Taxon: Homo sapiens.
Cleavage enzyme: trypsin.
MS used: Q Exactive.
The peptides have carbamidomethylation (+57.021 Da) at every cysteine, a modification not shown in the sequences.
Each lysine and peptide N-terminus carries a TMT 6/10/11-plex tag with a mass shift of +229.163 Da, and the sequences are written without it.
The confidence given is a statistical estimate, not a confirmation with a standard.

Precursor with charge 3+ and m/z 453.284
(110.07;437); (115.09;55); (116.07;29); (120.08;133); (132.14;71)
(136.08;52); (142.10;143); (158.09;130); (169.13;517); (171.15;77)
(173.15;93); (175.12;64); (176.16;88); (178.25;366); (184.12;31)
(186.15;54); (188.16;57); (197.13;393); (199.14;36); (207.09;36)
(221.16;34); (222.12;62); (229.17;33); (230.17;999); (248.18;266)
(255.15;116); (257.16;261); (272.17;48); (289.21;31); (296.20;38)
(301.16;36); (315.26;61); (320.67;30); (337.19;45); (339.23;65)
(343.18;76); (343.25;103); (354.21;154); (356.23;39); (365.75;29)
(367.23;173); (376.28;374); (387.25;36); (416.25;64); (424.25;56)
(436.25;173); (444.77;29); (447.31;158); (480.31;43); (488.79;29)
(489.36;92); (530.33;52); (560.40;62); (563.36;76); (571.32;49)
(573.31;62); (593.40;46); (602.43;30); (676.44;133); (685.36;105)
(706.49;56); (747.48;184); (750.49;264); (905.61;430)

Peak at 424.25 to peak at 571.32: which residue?
The residue matching the gap of 147.07 is phenylalanine (F), residue mass 147.07.

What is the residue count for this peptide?
The peptide is 8 residues long.

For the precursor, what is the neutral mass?
With 1.00728 as the proton mass, (m/z − 1.00728) × 3 = 1356.830 Da.

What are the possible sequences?
HGFNLLAK (very high, 99%)

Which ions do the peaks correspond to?
230.17 is cleaved tag; 110.07 is imm. H; 376.28 is y1; 367.23 is b1; 447.31 is y2; 120.08 is imm. F; 685.36 is b4; 343.18 is b4^2; 339.23 is a1; 560.40 is y3; 424.25 is b2; 571.32 is b3; 184.12 is b1^2

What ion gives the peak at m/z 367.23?
At m/z 367.23 the ion is b1, which denotes the first residue (H), charge 1+.

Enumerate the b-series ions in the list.
b1, b2, b3 and b4.